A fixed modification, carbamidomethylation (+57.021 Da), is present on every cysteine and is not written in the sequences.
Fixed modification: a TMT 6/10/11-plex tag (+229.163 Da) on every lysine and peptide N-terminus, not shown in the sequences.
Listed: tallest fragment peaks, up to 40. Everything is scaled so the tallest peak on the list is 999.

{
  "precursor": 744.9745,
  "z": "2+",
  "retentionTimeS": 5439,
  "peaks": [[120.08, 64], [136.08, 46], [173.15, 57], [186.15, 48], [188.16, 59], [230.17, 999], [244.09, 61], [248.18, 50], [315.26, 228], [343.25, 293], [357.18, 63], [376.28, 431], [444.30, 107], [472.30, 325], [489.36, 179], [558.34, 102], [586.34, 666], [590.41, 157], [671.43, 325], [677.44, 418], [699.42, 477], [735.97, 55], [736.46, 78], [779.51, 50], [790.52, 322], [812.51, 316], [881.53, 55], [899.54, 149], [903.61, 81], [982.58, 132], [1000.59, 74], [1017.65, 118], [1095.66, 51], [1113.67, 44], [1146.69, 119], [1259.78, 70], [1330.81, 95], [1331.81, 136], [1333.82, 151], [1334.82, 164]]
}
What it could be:
1) LENIISTLK (50%)
2) IENLISTLK (50%)
These differ only by I and L, which have the same mass.
Precursor neutral mass: 1487.934 Da
Peak identities (first sequence):
376.28	y1+
489.36	y2+
590.41	y3+
677.44	y4+
790.52	y5+
903.61	y6+
1017.65	y7+
1146.69	y8+
343.25	b1+
472.30	b2+
586.34	b3+
699.42	b4+
812.51	b5+
899.54	b6+
1000.59	b7+
1113.67	b8+
881.53	b6-H2O+
982.58	b7-H2O+
1095.66	b8-H2O+
315.26	a1+
444.30	a2+
558.34	a3+
671.43	a4+
735.97	precursor-H2O++
736.46	precursor-NH3++
244.09	int(EN)
357.18	int(ENI)
230.17	tag ion

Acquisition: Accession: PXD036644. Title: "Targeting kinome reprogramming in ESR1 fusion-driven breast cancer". Species in the dataset: Homo sapiens and Mus musculus. Sample conditions: material: patient-derived xenograft tumor; clinical group: ER-positive breast cancer; fraction: 05. Enzymatic digestion was performed using trypsin. Measured on LTQ Orbitrap (HCD).